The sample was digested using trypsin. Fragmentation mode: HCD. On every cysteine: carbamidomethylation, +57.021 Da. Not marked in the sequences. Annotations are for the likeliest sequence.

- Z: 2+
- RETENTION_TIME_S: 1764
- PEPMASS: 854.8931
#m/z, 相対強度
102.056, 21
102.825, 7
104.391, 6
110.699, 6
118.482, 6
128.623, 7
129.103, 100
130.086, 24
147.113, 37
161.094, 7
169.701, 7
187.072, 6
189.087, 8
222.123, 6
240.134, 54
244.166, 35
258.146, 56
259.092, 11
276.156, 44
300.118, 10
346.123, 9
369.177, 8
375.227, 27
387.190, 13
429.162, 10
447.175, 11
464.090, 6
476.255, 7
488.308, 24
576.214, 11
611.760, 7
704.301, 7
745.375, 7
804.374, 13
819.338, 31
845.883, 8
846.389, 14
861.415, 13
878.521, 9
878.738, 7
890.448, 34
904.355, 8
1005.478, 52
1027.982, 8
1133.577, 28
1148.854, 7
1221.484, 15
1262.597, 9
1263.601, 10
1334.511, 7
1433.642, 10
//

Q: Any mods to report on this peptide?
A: Yes, it has deamidation on N7.

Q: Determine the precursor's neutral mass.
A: 1707.772 Da. Working: subtract the proton mass 1.00728 from the m/z, then multiply by 2.

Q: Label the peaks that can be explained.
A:
* 102.056 = imm. E
* 129.103 = y1-H2O
* 130.086 = y1-NH3
* 147.113 = y1
* 161.094 = a2
* 189.087 = b2
* 258.146 = y2-H2O
* 259.092 = int(EE)
* 276.156 = y2
* 300.118 = b3-H2O
* 346.123 = int(SEE)
* 369.177 = int(EEK-H2O)
* 375.227 = y3
* 387.190 = int(EEK)
* 429.162 = b4-H2O
* 447.175 = b4
* 488.308 = y4
* 576.214 = b5
* 704.301 = b6
* 804.374 = y14(2+)
* 819.338 = b7
* 845.883 = parent-H2O(2+)
* 846.389 = parent-NH3(2+)
* 890.448 = y8
* 1005.478 = y9
* 1133.577 = y10
* 1221.484 = b11
* 1262.597 = y11
* 1263.601 = y11 isotope
* 1433.642 = b13

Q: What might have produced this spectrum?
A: {"TSEEEKN(+0.98)GSEELVEK": 0.99}

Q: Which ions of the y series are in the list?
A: y1, y2, y3, y4, y8, y9, y10, y11 and y14.

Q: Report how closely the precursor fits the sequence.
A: The error is +1.7 ppm, given a calculated m/z of 854.8916.

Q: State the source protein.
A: Integrin-linked kinase-associated serine/threonine phosphatase 2C (ILKAP, Q9H0C8), residues 81 to 95.

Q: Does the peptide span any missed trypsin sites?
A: Uncut after K6; total 1.